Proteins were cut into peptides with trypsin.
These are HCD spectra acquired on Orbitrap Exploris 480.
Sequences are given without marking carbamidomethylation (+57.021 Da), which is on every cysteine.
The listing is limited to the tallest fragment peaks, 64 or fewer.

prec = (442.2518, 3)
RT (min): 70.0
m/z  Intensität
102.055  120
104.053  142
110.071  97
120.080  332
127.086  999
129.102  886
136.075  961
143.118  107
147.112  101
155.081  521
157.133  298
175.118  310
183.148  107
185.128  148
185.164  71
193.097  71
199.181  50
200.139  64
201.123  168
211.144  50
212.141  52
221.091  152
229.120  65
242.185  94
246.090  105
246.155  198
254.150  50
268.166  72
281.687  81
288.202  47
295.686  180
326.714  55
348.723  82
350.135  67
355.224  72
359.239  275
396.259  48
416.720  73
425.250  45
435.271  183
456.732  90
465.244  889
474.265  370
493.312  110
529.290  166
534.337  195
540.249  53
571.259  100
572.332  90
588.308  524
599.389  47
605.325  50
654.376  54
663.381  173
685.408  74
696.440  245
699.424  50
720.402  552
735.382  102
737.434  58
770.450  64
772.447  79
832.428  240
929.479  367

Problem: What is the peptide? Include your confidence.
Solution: GPLKPPFNDLAR
Conf.: 0.99

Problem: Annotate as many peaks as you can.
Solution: 175.118 y1, 246.155 y2, 359.239 y3, 474.265 y4, 588.308 y5, 735.382 y6, 832.428 y7, 416.720 y7 2+, 929.479 y8, 465.244 y8 2+, 529.290 y9 2+, 155.081 b2, 268.166 b3, 396.259 b4, 493.312 b5, 295.686 b6 2+, 737.434 b7, 229.120 y4-NH3 2+, 456.732 y8-NH3 2+, 720.402 b7-NH3, 127.086 a2, 157.133 internal-LA-CO, 183.148 internal-PL-CO, 185.128 internal-LA, 211.144 internal-PL, 242.185 internal-LK, 120.080 F immonium
Likely also present: YGEVFLR, 2+, precursor 442.24. Ions: 221.091 b2, 288.202 y2, 350.135 b3, 435.271 y3, 534.337 y4, 663.381 y5